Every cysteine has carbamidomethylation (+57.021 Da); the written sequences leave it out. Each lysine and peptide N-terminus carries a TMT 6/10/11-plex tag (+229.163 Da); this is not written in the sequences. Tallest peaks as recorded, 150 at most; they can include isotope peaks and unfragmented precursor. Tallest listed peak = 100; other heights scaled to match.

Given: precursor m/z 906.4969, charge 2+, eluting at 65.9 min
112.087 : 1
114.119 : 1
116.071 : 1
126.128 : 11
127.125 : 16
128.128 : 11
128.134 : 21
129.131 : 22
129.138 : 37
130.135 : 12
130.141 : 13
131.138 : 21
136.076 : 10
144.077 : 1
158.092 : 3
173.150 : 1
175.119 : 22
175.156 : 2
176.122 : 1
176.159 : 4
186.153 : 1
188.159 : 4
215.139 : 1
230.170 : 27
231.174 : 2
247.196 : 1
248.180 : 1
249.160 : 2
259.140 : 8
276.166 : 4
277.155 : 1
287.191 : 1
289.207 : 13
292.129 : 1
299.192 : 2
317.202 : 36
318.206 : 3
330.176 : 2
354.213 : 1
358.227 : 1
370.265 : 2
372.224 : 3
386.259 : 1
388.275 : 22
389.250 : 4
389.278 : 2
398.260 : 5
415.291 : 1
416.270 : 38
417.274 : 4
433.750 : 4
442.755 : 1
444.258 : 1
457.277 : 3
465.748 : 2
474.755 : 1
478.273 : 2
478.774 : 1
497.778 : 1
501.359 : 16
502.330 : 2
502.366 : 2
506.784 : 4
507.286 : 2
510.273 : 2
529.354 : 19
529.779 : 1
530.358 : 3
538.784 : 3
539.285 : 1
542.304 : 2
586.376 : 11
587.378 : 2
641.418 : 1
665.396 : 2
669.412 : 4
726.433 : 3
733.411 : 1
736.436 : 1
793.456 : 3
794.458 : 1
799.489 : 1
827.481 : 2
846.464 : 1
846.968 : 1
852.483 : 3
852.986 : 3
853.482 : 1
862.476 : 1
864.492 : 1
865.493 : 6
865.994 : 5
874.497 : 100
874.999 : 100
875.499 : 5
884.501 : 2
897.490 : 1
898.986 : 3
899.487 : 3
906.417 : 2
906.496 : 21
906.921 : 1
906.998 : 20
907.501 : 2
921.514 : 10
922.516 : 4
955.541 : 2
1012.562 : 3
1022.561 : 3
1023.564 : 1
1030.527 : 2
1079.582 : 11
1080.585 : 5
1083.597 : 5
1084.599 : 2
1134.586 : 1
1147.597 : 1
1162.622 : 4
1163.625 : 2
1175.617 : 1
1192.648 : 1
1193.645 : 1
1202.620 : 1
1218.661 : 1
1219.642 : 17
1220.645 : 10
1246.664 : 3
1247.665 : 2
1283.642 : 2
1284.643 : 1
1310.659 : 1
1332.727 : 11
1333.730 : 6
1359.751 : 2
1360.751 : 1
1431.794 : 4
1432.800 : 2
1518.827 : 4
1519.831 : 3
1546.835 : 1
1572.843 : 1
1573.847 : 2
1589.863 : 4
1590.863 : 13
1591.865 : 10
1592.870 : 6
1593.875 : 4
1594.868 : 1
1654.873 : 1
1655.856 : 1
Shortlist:
1. SVIGM[Oxidation]GTGAGAYILTR (confidence 99%)
Calculated monoisotopic mass: 1810.9814 Da
Precursor mass error: -1.2 ppm
Bonds covered: 15 of 15
Organism: Mus musculus
Observed mass: 1810.979 Da
Residues whose order the peaks leave open: none
What each peak is: 175.119 (y1), 276.166 (y2), 389.250 (y3), 502.330 (y4), 665.396 (y5), 736.436 (y6), 793.456 (y7), 864.492 (y8), 921.514 (y9), 1022.561 (y10), 1079.582 (y11), 1283.642 (y13), 317.202 (b1), 416.270 (b2), 529.354 (b3), 586.376 (b4), 733.411 (b5), 1147.597 (b11), 1310.659 (b12), 158.092 (y1-NH3), 259.140 (y2-NH3), 372.224 (y3-NH3), 1162.622 (y12-CH4SO), 1219.642 (y13-CH4SO), 1332.727 (y14-CH4SO), 1431.794 (y15-CH4SO), 398.260 (b2-H2O), 669.412 (b5-CH4SO), 726.433 (b6-CH4SO), 827.481 (b7-CH4SO), 884.501 (b8-CH4SO), 955.541 (b9-CH4SO), 1012.562 (b10-CH4SO), 1083.597 (b11-CH4SO), 1246.664 (b12-CH4SO), 1359.751 (b13-CH4SO), 1518.827 (b14-H2O), 289.207 (a1), 388.275 (a2), 501.359 (a3), 874.497 (prec-CH4SO++), 897.490 (prec-H2O++), 906.496 (prec++), 215.139 (int. LT), 249.160 (int. YI-CO), 277.155 (int. YI), 292.129 (int. GAY), 112.087 (imm. R-NH3), 136.076 (imm. Y), 230.170 (intact tag), 126.128 (reporter ion), 127.125 (reporter ion), 128.128 (reporter ion), 128.134 (reporter ion), 129.131 (reporter ion), 129.138 (reporter ion), 130.135 (reporter ion), 130.141 (reporter ion), 131.138 (reporter ion), 176.122 (y1 13C), 231.174 (intact tag 13C), 318.206 (b1 13C), 389.278 (a2 13C), 417.274 (b2 13C), 502.366 (a3 13C), 530.358 (b3 13C), 587.378 (b4 13C), 794.458 (y7 13C), 874.999 (prec-CH4SO++ 13C), 875.499 (prec-CH4SO++ 13C2), 906.998 (prec++ 13C), 907.501 (prec++ 13C2), 922.516 (y9 13C), 1023.564 (y10 13C), 1080.585 (y11 13C), 1084.599 (b11-CH4SO 13C), 1163.625 (y12-CH4SO 13C), 1220.645 (y13-CH4SO 13C), 1247.665 (b12-CH4SO 13C), 1284.643 (y13 13C), 1333.730 (y14-CH4SO 13C), 1360.751 (b13-CH4SO 13C), 1432.800 (y15-CH4SO 13C), 1519.831 (b14-H2O 13C)

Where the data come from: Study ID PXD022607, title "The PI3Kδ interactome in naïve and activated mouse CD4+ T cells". The biological material was derived from Mus musculus. Conditions of this sample: material: CD4+ T cell blasts; extract: streptavidin affinity purification; mixed: p110δ-AviTag vs control pull-down, unstimulated vs TCR-stimulated. The protease here was trypsin. Acquisition details: instrument Q Exactive Plus, fragmentation HCD.